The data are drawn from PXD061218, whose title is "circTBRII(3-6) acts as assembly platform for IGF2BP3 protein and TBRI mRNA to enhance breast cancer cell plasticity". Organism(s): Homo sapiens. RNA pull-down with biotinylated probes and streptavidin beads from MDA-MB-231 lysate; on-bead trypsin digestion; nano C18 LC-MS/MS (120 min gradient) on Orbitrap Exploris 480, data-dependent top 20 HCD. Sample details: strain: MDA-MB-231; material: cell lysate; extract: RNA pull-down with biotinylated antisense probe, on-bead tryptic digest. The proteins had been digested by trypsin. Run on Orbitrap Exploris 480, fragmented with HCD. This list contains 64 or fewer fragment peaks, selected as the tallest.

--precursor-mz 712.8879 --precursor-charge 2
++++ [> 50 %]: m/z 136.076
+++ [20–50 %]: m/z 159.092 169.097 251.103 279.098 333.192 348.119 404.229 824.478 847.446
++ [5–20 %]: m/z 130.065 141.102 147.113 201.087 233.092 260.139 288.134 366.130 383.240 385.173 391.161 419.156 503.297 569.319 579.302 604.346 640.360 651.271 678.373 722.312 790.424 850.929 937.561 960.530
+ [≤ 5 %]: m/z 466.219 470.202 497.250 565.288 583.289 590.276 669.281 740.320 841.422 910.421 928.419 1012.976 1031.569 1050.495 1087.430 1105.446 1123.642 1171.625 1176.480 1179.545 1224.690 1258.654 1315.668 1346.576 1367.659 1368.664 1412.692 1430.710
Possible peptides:
  AETWLLAAWHVK	0.99
Modifications: none
Intensity explained: 26%
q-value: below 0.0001
Protein: RecQ-mediated genome instability protein 1 (RMI1, Q9H9A7)
Organism: Homo sapiens
Precursor neutral mass: 1423.761 Da
Peak annotations: 147.113 (y1), 383.240 (y3), 569.319 (y4), 640.360 (y5), 824.478 (y7), 937.561 (y8), 1123.642 (y9), 1224.690 (y10), 201.087 (b2), 404.229 (y7-NH3^2+), 470.202 (b4-H2O), 583.289 (b5-H2O), 466.219 (internal AAWH), 159.092 (imm. W)